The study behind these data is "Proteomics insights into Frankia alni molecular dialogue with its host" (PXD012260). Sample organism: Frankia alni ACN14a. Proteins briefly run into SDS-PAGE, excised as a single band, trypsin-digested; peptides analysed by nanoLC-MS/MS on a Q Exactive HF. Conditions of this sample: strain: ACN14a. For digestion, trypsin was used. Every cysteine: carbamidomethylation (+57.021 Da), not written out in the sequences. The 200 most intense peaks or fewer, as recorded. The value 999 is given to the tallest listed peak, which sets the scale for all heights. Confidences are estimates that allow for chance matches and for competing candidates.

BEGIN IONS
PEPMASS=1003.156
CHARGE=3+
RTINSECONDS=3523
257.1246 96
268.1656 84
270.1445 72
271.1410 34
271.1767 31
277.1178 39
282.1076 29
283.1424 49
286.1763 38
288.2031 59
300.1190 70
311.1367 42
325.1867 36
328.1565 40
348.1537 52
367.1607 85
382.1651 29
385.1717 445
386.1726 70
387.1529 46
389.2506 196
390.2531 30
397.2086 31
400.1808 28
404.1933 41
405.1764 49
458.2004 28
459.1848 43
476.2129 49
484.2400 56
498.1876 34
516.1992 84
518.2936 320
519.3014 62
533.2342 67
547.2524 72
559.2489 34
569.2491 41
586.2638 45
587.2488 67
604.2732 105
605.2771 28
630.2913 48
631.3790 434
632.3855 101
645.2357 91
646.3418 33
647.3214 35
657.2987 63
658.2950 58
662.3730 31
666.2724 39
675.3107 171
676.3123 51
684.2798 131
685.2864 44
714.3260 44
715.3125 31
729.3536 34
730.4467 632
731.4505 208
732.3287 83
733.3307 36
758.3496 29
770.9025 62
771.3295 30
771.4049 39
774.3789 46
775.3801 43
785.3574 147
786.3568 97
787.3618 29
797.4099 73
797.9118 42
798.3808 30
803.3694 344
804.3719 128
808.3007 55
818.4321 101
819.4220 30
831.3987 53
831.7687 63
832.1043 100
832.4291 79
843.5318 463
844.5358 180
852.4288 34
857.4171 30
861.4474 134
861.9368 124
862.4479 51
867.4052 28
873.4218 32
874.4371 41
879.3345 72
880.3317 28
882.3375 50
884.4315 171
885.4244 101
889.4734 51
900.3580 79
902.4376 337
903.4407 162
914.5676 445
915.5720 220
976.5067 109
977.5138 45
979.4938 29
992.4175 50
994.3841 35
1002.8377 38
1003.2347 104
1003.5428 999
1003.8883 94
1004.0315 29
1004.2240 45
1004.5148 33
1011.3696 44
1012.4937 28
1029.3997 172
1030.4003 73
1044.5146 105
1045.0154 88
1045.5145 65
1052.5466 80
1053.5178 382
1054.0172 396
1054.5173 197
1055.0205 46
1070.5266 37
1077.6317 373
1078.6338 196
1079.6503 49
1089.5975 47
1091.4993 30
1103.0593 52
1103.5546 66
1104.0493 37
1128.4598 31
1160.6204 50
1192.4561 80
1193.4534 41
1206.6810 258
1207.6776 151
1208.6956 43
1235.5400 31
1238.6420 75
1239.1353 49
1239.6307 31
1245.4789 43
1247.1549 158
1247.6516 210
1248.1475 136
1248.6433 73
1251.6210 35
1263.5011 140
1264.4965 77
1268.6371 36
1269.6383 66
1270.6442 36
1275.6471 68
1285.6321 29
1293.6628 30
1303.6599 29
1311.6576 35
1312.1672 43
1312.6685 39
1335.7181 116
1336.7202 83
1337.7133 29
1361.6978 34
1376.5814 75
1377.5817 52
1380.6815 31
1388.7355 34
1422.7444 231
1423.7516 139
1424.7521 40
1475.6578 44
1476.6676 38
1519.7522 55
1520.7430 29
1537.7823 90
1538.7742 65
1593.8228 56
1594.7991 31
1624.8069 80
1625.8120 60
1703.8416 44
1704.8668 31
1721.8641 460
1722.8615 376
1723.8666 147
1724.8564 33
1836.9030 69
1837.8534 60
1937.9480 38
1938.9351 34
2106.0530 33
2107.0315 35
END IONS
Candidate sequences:
- GAQFEAAGAVPATDPSDSEEYAIVLETLR	firm
Calculated mass: 3006.4458 Da; Matched intensity: 62%; Bonds covered: 24 of 28; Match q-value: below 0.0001; Protein match: Adenosylhomocysteinase (ahcY, Q0RAY6); Observed mass: 3006.446 Da
Matched peaks:
y2: 288.2031
y3: 389.2506
y4: 518.2936
y5: 631.3790
y6: 730.4467
y7: 843.5318
y8: 914.5676
y9: 1077.6317
y10: 1206.6810
y11: 1335.7181
y12: 1422.7444
y13: 1537.7823
y14: 1624.8069
y15: 1721.8641
y16: 1836.9030
y17: 1937.9480
y19²⁺: 1053.5178
y20²⁺: 1103.0593
b3: 257.1246
b4: 404.1933
b5: 533.2342
b6: 604.2732
b7: 675.3107
b8: 732.3287
b9: 803.3694
b10: 902.4376
b12: 1070.5266
y2-NH3: 271.1767
y13-H2O: 1519.7522
y15-H2O: 1703.8416
y15-H2O²⁺: 852.4288
y19-H2O²⁺: 1044.5146
b6-H2O: 586.2638
b6-NH3: 587.2488
b7-H2O: 657.2987
b8-H2O: 714.3260
b8-NH3: 715.3125
b9-H2O: 785.3574
b10-H2O: 884.4315
a10: 874.4371
int AVP: 268.1656
int PAT: 270.1445
int AAGA: 271.1410
int FE: 277.1178
int DPS-H2O: 282.1076
int DPS: 300.1190
int GAVP: 325.1867
int FEA: 348.1537
int PATD: 385.1717
int PSDS: 387.1529
int QFE: 405.1764
int AQFE: 476.2129
int PSDSEE: 645.2357
int PATD M+1: 386.1726
y3 M+1: 390.2531
y4 M+1: 519.3014
b6 M+1: 605.2771
y5 M+1: 632.3855
b7 M+1: 676.3123
y6 M+1: 731.4505
b8 M+1: 733.3307
b9-H2O M+1: 786.3568
b9-H2O M+2: 787.3618
b9 M+1: 804.3719
y7 M+1: 844.5358
b10 M+1: 903.4407
y8 M+1: 915.5720
y19-H2O²⁺ M+1: 1045.0154
y19-H2O²⁺ M+2: 1045.5145
y19²⁺ M+1: 1054.0172
y19²⁺ M+2: 1054.5173
y19²⁺ M+3: 1055.0205
y9 M+1: 1078.6338
y20²⁺ M+1: 1103.5546
y20²⁺ M+2: 1104.0493
y10 M+1: 1207.6776
y11 M+1: 1336.7202
y11 M+2: 1337.7133
y12 M+1: 1423.7516
y12 M+2: 1424.7521
y13-H2O M+1: 1520.7430
y13 M+1: 1538.7742
y14 M+1: 1625.8120
y15 M+1: 1722.8615
y15 M+2: 1723.8666
y15 M+3: 1724.8564
y17 M+1: 1938.9351